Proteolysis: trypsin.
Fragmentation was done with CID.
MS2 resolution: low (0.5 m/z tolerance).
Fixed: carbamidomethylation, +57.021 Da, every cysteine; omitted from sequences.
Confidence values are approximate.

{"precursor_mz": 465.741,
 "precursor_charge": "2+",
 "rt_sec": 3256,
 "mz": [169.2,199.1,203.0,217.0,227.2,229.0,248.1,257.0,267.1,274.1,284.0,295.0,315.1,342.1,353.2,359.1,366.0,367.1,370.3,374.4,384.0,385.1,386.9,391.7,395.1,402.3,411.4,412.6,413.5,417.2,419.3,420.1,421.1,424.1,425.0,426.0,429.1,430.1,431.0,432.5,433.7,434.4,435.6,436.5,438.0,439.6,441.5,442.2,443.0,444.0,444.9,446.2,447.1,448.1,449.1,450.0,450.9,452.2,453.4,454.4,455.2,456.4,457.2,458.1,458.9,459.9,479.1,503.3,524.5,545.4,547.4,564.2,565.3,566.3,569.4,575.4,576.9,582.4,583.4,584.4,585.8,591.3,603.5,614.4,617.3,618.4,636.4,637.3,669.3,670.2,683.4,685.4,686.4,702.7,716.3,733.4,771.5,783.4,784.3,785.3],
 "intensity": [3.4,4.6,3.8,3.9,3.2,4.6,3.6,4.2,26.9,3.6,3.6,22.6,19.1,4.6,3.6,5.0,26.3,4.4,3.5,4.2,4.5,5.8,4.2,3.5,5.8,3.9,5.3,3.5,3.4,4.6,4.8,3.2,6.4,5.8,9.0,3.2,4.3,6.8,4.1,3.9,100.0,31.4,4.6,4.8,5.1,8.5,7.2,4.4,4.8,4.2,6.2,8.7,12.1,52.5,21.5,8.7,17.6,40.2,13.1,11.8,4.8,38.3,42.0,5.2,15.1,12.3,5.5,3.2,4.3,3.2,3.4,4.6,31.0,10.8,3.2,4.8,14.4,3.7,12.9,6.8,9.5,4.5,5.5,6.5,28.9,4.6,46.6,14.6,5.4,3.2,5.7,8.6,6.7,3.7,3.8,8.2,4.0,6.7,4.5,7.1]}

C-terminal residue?
Lysine (K)

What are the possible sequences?
M[+15.9949]FAIGFTK
Confidence in the match: 99%
Next best: none in contention

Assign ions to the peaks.
248.1 is y2+, 267.1 is a2+, 295.0 is b2+, 366.0 is b3+, 367.1 is b3+ M+1, 452.2 is y4+, 453.4 is y4+ M+1, 457.2 is precursor-H2O++, 479.1 is b4+, 565.3 is y5+, 566.3 is y5+ M+1, 636.4 is y6+, 637.3 is y6+ M+1, 683.4 is b6+, 783.4 is y7+

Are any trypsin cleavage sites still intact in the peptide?
There are none.

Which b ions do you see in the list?
b2, b3, b4 and b6.

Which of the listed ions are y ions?
y2, y4, y5, y6 and y7.

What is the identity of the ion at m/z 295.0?
At m/z 295.0: b2+, corresponding to the first 2 residues (MF), charge 1+.